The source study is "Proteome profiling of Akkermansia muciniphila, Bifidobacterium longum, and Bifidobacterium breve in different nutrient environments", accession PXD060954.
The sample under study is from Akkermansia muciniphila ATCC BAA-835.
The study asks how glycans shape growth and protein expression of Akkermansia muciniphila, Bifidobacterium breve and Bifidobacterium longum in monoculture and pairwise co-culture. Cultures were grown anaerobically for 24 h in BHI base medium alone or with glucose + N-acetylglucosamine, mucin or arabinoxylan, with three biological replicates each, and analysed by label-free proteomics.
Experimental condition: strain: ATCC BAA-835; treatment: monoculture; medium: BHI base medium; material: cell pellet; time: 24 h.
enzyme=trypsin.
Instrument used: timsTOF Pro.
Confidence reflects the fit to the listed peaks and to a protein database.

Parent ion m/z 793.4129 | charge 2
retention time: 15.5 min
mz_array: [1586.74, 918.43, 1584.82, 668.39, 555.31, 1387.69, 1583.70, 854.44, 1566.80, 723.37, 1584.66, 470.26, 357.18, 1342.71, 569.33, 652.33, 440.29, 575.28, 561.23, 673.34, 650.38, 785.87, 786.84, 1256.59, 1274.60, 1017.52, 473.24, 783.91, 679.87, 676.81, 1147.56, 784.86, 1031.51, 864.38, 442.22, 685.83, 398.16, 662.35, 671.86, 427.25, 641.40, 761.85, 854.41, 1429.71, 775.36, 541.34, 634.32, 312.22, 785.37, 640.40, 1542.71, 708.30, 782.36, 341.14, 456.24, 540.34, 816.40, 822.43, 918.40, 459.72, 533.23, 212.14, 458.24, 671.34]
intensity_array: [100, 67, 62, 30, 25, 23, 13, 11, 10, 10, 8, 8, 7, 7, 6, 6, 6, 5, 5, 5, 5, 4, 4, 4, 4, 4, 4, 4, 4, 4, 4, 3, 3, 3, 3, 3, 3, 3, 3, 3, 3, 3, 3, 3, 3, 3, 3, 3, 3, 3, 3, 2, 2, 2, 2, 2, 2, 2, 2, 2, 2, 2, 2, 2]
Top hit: VVIQDIPM[Oxidation]VDQGQK (0.90)
Mods: oxidation on M8; Elemental formula: C68H116N18O23S; Theoretical neutral mass: 1584.8181 Da; Mass error: -4.3 ppm; Matched intensity: 37%; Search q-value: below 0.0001; Protein's organism: Akkermansia muciniphila; Neutral mass: 1584.811 Da; Residues whose order the peaks leave open: P7-V9, D10-K14
Annotated peaks: 312.22 is b3, 357.18 is int. IQD, 440.29 is b4, 456.24 is int. VIQD, 459.72 is y8^2+, 555.31 is b5, 575.28 is y5, 640.40 is a6, 650.38 is b6-H2O, 668.39 is b6, 685.83 is y12-NH3^2+, 854.44 is y8-CH4SO, 918.43 is y8, 1031.51 is y9, 1256.59 is y11-H2O, 1274.60 is y11, 1387.69 is y12